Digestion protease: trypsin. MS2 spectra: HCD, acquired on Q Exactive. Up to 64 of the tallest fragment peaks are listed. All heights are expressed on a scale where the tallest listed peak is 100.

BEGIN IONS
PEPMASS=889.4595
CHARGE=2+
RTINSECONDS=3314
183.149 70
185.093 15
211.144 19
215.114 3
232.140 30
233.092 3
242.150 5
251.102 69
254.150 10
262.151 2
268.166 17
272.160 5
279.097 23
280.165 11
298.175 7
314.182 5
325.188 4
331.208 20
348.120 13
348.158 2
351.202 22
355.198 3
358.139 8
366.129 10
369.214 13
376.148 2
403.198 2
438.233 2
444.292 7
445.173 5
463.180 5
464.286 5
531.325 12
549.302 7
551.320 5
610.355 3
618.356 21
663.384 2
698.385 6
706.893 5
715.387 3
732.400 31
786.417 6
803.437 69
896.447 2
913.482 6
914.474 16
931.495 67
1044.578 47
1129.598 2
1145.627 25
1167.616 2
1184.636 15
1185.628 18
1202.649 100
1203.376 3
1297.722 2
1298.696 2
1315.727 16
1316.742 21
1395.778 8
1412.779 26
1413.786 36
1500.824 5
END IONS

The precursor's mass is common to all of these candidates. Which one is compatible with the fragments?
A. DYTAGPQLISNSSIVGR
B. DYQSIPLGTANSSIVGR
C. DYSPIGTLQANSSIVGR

C - DYSPIGTLQANSSIVGR. How many b and y ions match? 7 for A, 8 for B and 17 for C.

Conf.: 99%
Annotation: 232.140 y2 +GR; 331.208 y3 +V; 444.292 y4 +I; 531.325 y5 +S; 618.356 y6 +S; 732.400 y7 +N; 803.437 y8 +A; 931.495 y9 +Q; 1044.578 y10 +L; 1145.627 y11 +T; 1202.649 y12 +G; 1315.727 y13 +I; 1412.779 y14 +P; 706.893 y14++; 279.097 b2 +DY; 366.129 b3 +S; 463.180 b4 +P; 215.114 y2-NH3; 314.182 y3-NH3; 786.417 y8-NH3; 913.482 y9-H2O; 914.474 y9-NH3; 1184.636 y12-H2O; 1185.628 y12-NH3; 1297.722 y13-H2O; 1298.696 y13-NH3; 698.385 y14-NH3++; 348.120 b3-H2O; 445.173 b4-H2O; 251.102 a2; 183.149 int. PI-CO; 185.093 int. SP; 211.144 int. PI; 242.150 int. LQ; 254.150 int. IGT-H2O; 268.166 int. PIG; 272.160 int. IGT; 280.165 int. SPI-H2O; 298.175 int. SPI; 348.158 int. YSP; 355.198 int. SPIG; 369.214 int. PIGT; 610.355 int. PIGTLQ; 1413.786 y14 iso1